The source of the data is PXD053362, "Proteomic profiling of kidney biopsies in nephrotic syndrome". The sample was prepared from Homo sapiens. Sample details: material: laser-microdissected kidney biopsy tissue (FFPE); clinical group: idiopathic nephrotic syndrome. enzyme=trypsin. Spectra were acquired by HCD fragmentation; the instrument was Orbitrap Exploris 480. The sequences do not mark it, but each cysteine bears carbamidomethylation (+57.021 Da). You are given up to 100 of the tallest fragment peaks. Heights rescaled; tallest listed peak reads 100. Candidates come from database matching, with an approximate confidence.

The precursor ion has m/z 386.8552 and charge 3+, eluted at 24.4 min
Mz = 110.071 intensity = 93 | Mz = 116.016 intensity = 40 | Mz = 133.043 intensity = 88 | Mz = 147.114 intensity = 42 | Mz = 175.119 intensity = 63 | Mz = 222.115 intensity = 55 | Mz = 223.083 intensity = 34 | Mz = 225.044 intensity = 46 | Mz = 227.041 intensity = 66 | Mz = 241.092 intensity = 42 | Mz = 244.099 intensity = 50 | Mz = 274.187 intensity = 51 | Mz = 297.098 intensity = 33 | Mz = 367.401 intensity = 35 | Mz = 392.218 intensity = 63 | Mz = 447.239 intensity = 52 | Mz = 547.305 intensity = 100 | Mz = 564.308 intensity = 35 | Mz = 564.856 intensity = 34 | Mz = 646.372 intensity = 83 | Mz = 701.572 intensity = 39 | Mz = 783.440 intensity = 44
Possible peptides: {"CSQHVCLVR": 0.99}
Molecular formula: C46H79N17O14S2
Calculated mass: 1157.5434 Da
Precursor mass error: +0.3 ppm
Explained intensity: 49%
Bonds covered: 5 of 8
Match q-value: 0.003
Species: Homo sapiens
Measured neutral mass: 1157.544 Da
Order not fixed by the main ion series: C1-Q3, C6-L7
Interpreted peaks: 547.305 -> y4 | 110.071 -> Imm-H | 133.043 -> a1 | 646.372 -> y5 | 392.218 -> y6++ | 175.119 -> y1 | 274.187 -> y2 | 783.440 -> y6